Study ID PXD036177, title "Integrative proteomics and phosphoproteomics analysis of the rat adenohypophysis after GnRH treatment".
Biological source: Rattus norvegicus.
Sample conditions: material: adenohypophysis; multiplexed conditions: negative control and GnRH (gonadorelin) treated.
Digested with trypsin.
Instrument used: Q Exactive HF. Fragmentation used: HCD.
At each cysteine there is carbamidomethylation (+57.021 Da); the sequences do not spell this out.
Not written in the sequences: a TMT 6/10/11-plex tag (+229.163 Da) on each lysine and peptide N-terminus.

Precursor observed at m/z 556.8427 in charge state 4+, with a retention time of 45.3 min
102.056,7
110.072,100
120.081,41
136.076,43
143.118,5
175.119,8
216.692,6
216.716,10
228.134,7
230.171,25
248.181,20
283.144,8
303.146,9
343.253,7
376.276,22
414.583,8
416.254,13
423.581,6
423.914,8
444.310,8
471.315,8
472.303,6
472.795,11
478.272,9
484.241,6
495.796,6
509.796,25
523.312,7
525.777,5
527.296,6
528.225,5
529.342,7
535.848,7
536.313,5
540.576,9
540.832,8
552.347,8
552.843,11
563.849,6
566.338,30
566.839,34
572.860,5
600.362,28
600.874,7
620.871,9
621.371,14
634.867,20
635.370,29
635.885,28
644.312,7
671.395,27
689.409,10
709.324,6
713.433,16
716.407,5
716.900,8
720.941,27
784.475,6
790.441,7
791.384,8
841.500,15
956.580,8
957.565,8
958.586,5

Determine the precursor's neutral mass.
It comes to 2223.342 Da, via (m/z − 1.00728) × 4.

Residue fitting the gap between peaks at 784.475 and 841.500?
Gap: 57.025 | Match: glycine (G) | Residue mass: 57.021

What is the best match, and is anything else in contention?
QLEALGLAEKPQLVTR
Reliability: 0.98
Alternative assignments: none close

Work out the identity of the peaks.
102.056 = immonium E, 175.119 = y1, 230.171 = whole tag, 471.315 = b2, 535.848 = y7++, 552.347 = parent-H2O++++, 600.362 = b3, 635.885 = y9++, 671.395 = b4, 713.433 = y6, 720.941 = y11++, 784.475 = b5, 841.500 = b6